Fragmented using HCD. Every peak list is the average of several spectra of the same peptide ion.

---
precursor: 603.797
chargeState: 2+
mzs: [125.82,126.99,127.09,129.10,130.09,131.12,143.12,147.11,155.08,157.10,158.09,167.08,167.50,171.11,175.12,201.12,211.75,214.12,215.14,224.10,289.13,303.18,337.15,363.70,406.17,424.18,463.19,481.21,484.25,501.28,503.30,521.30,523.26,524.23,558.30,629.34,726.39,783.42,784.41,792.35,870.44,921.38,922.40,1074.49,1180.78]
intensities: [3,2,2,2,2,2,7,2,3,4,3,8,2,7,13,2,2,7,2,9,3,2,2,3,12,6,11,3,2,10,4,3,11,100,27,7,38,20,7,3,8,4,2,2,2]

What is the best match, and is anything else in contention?
E(-18.01)AGPSGPAGPTGAR (confidence 99%)

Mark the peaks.
y1+ = 175.12; y3+ = 303.18; y5+ = 501.28; y6+ = 558.30; y7+ = 629.34; y8+ = 726.39; y8++ = 363.70; y9+ = 783.42; y10+ = 870.44; y11++ = 484.25; b4+ = 337.15; b5+ = 424.18; b6+ = 481.21; y1-NH3+ = 158.09; b5-H2O+ = 406.17; b6-H2O+ = 463.19; a2+ = 155.08; y9+ 13C = 784.41

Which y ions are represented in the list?
y1, y3, y5, y6, y7, y8, y9, y10 and y11.

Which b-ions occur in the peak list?
b4, b5 and b6.

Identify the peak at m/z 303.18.
At m/z 303.18 the ion is y3+, which denotes the last 3 residues (GAR), charge 1+.